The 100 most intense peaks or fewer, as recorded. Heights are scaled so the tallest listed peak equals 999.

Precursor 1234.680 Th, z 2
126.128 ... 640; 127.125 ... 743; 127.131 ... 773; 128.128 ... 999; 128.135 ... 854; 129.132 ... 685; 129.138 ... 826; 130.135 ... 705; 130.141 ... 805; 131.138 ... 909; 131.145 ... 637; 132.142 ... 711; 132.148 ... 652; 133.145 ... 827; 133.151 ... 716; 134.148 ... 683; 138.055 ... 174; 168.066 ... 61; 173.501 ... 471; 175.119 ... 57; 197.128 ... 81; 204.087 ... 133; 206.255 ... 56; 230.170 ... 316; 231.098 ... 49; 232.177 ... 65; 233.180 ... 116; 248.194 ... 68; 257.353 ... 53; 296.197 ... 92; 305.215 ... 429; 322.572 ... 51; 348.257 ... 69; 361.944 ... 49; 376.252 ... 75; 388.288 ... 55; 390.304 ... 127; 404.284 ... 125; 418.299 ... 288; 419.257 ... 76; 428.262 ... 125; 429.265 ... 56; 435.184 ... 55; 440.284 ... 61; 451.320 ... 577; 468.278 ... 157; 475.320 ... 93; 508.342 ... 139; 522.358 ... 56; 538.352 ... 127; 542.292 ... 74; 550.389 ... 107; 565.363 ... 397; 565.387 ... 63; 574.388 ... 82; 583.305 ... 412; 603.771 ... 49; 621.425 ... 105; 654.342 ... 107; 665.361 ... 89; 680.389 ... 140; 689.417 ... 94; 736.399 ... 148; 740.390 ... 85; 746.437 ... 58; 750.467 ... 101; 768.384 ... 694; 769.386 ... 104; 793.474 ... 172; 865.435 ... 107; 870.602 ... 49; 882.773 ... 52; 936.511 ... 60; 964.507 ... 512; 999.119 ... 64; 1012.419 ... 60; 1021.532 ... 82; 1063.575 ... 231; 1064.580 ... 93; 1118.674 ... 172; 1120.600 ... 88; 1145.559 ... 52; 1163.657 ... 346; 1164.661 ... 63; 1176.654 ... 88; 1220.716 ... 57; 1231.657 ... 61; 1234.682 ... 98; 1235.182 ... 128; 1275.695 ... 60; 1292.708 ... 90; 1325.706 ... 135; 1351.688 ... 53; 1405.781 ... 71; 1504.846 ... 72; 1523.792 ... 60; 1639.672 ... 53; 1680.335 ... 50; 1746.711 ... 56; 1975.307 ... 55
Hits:
- (tmtpro)-IC(cam)SALDGVETPAVTEAVK(tmtpro) - high
Chemical formula: C95[13C]14H184N22[15N]4O35S
Backbone bonds with an ion: 11 of 17
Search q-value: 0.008
Precursor neutral mass: 2467.345 Da
Order not fixed by the main ion series: C2-S3, L5-D6, E9-T10, P11-T14
Explained peaks:
ion	m/z
y1	451.320
y2	550.389
y3	621.425
y4	750.467
y8	1118.674
y12	1504.846
b1	418.299
b3	665.361
b4	736.399
b6	964.507
b7	1021.532
b8	1120.600
a1	390.304
a6	936.511
p++	1234.682
intact tag	305.215
reporter	126.128
reporter	127.125
reporter	127.131
reporter	128.128
reporter	128.135
reporter	129.132
reporter	129.138
reporter	130.135
reporter	130.141
reporter	131.138
reporter	131.145
reporter	132.142
reporter	132.148
reporter	133.145
reporter	133.151
reporter	134.148
p++ 13C	1235.182

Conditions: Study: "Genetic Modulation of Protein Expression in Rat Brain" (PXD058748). Origin (species): Rattus norvegicus. Experimental condition: material: whole brain. The protease used was trypsin. Tandem mass spectra were obtained on Orbitrap Fusion by means of HCD fragmentation.